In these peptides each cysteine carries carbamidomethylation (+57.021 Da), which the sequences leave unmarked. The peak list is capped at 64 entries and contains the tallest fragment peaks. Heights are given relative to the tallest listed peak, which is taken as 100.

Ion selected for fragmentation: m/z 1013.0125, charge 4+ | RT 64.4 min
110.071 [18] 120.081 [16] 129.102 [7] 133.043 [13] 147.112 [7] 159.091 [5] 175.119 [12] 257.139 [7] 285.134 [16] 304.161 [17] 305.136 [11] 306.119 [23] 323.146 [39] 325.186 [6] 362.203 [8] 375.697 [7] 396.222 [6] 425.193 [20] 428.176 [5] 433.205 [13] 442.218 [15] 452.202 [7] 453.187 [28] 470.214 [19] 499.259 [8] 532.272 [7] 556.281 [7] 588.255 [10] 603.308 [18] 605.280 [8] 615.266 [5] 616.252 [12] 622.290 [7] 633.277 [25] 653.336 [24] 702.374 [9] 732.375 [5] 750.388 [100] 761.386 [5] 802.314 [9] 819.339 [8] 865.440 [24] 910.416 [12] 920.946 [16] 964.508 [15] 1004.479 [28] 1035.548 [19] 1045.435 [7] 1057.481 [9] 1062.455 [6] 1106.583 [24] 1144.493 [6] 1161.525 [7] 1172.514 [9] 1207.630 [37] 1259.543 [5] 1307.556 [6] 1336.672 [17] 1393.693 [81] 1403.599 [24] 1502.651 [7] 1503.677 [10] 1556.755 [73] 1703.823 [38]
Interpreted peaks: {"147.112": "y1 +K", "362.203": "y3 +NT", "499.259": "y4 +H", "556.281": "y5 +G", "653.336": "y6 +P", "750.388": "y7 +P", "375.697": "y7(2+)", "910.416": "y8 +C", "1057.481": "y9 +F", "1172.514": "y10 +D", "1259.543": "y11 +S", "1403.599": "y13 +GS", "1502.651": "y14 +V", "761.386": "b8", "129.102": "y1-H2O", "732.375": "y7-H2O", "1703.823": "y30-H2O(2+)", "325.186": "internal-PGGL", "396.222": "internal-PGGLA", "110.071": "immonium H", "120.081": "immonium F", "133.043": "immonium C(cam)"}
Proposed sequence: VPGGLAEHKYIQVVYLHNNNISVVGSSDFCPPGHNTK picked at isotope +1, 0.80

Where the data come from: The sample comes from Homo sapiens. The sample: clinical group: histologically normal; time: adult; material: rectum; extract: basic reversed-phase peptide fractionation; method: basic reversed-phase fractionation, LTQ Orbitrap Elite; fraction: 04. Proteolytic enzyme: trypsin. Precursors were fragmented using HCD.